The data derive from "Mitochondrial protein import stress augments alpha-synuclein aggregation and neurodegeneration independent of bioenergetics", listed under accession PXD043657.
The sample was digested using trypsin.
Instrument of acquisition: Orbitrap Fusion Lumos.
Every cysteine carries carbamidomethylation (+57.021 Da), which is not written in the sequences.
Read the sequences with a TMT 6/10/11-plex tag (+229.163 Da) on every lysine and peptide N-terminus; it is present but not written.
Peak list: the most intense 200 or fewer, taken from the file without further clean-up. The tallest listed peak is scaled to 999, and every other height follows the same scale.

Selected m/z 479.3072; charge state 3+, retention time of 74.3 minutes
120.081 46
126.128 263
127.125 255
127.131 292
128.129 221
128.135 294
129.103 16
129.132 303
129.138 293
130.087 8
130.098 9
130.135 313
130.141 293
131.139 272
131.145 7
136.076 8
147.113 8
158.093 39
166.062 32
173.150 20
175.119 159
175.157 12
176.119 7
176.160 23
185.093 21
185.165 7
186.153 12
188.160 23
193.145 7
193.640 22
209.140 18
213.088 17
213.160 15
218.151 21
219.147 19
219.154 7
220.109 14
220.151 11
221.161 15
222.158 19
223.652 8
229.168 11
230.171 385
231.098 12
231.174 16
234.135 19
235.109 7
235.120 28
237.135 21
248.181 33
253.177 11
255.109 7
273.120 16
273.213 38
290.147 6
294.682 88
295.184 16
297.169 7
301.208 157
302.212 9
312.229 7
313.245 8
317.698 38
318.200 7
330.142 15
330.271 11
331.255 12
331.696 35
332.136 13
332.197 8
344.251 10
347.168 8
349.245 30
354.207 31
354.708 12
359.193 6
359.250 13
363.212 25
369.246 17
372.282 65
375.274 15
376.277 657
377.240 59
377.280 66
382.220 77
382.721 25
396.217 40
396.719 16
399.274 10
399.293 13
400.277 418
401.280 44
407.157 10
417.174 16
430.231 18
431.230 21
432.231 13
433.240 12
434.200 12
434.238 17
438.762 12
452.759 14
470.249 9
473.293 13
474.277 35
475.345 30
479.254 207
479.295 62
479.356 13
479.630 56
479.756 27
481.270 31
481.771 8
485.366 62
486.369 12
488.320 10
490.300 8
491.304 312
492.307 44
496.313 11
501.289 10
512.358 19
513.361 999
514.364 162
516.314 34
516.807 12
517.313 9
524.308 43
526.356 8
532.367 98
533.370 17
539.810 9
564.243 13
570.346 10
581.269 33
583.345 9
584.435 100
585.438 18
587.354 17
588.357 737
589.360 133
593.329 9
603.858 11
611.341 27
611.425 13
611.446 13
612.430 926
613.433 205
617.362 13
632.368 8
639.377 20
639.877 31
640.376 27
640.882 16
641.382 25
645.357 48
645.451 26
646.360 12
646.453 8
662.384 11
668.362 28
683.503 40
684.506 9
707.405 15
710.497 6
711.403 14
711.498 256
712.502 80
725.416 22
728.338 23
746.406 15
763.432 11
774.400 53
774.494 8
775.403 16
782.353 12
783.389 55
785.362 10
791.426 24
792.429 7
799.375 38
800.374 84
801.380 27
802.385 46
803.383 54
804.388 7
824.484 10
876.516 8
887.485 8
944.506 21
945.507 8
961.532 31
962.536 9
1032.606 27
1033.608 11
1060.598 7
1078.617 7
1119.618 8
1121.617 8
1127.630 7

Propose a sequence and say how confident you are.
AVLVVHPDK (99%)

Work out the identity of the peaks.
b3 513.36
b4 612.43
y3 588.36
y1 376.28
b2 400.28
whole tag 230.17
reporter ion 130.14
y2 491.30
reporter ion 129.13
reporter ion 128.14
reporter ion 129.14
reporter ion 130.14
reporter ion 127.13
reporter ion 131.14
reporter ion 126.13
b5 711.50
reporter ion 127.13
reporter ion 128.13
b4+i 613.43
b3+i 514.36
b1 301.21
y3+i 589.36
a4 584.44
y3^2 294.68
b5+i 712.50
y1+i 377.28
a2 372.28
a3 485.37
y2+i 492.31
b2+i 401.28
a5 683.50
a1 273.21
y2-NH3 474.28
y4-H2O^2 354.21
internal-HP 235.12
y4^2 363.21
y4 725.42
internal-PD-CO 185.09
internal-VH 237.14
internal-VH-CO 209.14
a4+i 585.44
internal-PD 213.09
whole tag+i 231.17
y3^2+i 295.18
internal-VL 213.16
y4-H2O 707.41
y2-H2O 473.29
y1-NH3 359.25
y4-H2O^2+i 354.71
a3+i 486.37
y5 824.48
y3-H2O 570.35
a5+i 684.51
b1+i 302.21
internal-VL-CO 185.17
reporter ion 131.15
internal-VLV 312.23
Likely also present: RFEELGVK/3 at m/z 479.30, with y2 475.35, y3 532.37, y4 645.45, b3 662.38, y5 774.49, b4 791.43, b6 961.53, b7 1060.60